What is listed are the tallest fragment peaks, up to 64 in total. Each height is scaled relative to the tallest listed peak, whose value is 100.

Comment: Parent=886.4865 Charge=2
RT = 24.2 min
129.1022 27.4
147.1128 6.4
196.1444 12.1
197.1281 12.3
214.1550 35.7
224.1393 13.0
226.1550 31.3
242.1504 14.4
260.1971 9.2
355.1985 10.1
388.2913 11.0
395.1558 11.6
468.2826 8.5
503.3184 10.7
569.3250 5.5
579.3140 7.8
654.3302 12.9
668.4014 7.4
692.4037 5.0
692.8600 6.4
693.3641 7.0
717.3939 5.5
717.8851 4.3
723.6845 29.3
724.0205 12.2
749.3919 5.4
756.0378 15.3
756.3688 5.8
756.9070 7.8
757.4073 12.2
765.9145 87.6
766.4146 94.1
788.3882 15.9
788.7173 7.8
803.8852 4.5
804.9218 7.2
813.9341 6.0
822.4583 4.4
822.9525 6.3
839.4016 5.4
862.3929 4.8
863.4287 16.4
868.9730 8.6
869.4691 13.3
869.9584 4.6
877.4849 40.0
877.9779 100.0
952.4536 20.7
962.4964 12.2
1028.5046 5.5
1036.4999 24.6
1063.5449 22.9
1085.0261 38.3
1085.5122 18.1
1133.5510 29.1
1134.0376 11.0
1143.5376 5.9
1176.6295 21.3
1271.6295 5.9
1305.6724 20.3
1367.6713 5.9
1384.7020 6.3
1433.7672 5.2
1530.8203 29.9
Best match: QLPKELTVNMDDKLK
Chance of being right: 0.99
Modifications: none | Formula: C77H134N20O25S | Intensity explained: 65% | Bond coverage: 13 of 14 | Protein's organism: Akkermansia muciniphila | Observed mass: 1770.958 Da
Marked peaks: y1 at 147.11; y2 at 260.20; y3 at 388.29; y4 at 503.32; y6 at 749.39; y7 at 863.43; y8 at 962.50; y9 at 1063.54; y10 at 1176.63; y11 at 1305.67; y12 at 1433.77; y12++ at 717.39; y13 at 1530.82; y13++ at 765.91; y14++ at 822.46; b2 at 242.15; y1-H2O at 129.10; y13-H2O++ at 756.91; y13-NH3++ at 757.41; b2-H2O at 224.14; b5-NH3 at 579.31; b6-NH3 at 692.40; b14-NH3++ at 804.92; a2 at 214.16; precursor-H2O++ at 877.48; precursor-NH3++ at 877.98; int PK at 226.16; int PKE at 355.20; int LPKE at 468.28; int PKELTV at 668.40; y13++ iso1 at 766.41; y14++ iso1 at 822.95

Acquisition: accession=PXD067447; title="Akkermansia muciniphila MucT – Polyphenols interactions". The biological source of the sample is Akkermansia muciniphila ATCC BAA-835. Sample details: strain: MucT (ATCC BAA-835); material: cells; medium: basal medium; treatment: vehicle control; time: 21 h. Proteins were digested with trypsin. Instrument used: Orbitrap Exploris 480. Fragmentation used: HCD.